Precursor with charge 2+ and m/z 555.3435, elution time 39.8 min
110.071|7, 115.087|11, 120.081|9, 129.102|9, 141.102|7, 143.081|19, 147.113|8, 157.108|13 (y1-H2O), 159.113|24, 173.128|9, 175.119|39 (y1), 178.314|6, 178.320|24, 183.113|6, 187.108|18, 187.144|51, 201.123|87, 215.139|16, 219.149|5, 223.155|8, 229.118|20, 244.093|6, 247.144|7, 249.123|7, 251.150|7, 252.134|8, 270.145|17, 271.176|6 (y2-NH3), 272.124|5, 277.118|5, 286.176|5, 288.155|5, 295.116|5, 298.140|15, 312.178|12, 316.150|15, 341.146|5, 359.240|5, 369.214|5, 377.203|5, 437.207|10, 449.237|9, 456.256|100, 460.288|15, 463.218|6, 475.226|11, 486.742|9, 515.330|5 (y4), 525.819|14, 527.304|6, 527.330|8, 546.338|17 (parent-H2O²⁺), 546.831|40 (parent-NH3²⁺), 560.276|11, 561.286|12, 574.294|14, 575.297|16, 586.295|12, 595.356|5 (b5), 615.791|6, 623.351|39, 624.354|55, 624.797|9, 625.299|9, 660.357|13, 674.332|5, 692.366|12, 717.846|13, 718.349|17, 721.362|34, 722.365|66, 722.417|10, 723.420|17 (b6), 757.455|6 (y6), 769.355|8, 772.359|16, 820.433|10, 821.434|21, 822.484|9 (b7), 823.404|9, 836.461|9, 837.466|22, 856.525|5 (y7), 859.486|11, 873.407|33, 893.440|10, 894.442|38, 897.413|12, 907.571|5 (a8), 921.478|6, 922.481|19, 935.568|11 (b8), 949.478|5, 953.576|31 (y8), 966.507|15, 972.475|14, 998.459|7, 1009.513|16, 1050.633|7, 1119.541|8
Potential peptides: {"RPVIEQVLR": "90%"}
PTMs: none
Precursor error: +0.7 ppm
Explained intensity: 14%
Bond coverage: 7 of 8
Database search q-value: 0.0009
Measured neutral mass: 1108.672 Da
Termini: one end was not made by the enzyme

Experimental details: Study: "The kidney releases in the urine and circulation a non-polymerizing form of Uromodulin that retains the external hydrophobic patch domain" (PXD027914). Sample details: organism: Homo sapiens; method: Orbitrap Fusion Lumos, trypsin digest, EThcD. The enzyme used for digestion was trypsin. Peptide fragmentation: HCD.